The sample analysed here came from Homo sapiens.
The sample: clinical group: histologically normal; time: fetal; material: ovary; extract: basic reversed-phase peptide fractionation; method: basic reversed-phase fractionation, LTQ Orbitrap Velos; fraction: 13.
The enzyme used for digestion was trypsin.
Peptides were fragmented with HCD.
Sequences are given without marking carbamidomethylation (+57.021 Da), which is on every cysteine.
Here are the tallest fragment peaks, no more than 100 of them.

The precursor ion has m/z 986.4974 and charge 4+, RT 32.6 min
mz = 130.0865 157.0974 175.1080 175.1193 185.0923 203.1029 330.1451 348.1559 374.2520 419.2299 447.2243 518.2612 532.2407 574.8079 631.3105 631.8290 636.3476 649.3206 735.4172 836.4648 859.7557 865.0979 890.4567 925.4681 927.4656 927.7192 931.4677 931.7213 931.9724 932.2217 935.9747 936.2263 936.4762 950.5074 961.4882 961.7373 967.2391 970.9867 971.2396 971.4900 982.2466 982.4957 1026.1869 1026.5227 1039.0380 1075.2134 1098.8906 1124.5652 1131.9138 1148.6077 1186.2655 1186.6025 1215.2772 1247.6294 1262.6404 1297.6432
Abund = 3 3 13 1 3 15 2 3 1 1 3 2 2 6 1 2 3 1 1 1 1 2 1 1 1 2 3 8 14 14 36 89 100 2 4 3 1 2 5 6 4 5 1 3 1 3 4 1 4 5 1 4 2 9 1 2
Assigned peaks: y1 +R at 175.1193; y3 +AK at 374.2520; y5 +FD at 636.3476; y6 +V at 735.4172; y7 +T at 836.4648; y8 +N at 950.5074; y10 +PT at 1148.6077; y10(2+) at 574.8079; y11 +N at 1262.6404; y11(2+) at 631.8290; y21(2+) at 1124.5652; y28(3+) at 1026.1869; y29(3+) +F at 1075.2134; y30(3+) +A at 1098.8906; y31(3+) +V at 1131.9138; y32(3+) +Y at 1186.2655; y33(3+) +S at 1215.2772; y34(3+) +P at 1247.6294; y34(4+) at 935.9747; b2 +TT at 203.1029; b6 at 649.3206; b2-H2O at 185.0923; b5-H2O at 532.2407; b6-H2O at 631.3105; a2 at 175.1080; precursor-NH3(4+) at 982.2466; int. PSY-H2O at 330.1451; int. PSY at 348.1559; int. VAFT at 419.2299; int. PSYV at 447.2243; int. PSYVA at 518.2612; y34(4+)+i at 936.2263; y34(4+)+2i at 936.4762; precursor-NH3(4+)+i at 982.4957; y28(3+)+i at 1026.5227; y32(3+)+i at 1186.6025
Best match: TTPSYVAFTDTERLIGDAAKNQVAMNPTNTVFDAKR (fairly confident)
Mods: none
Chemical formula: C171H272N48O57S
Protein: Heat shock cognate 71 kDa protein (HSPA8, P11142)
Protein positions: 37-72
Taxon: Homo sapiens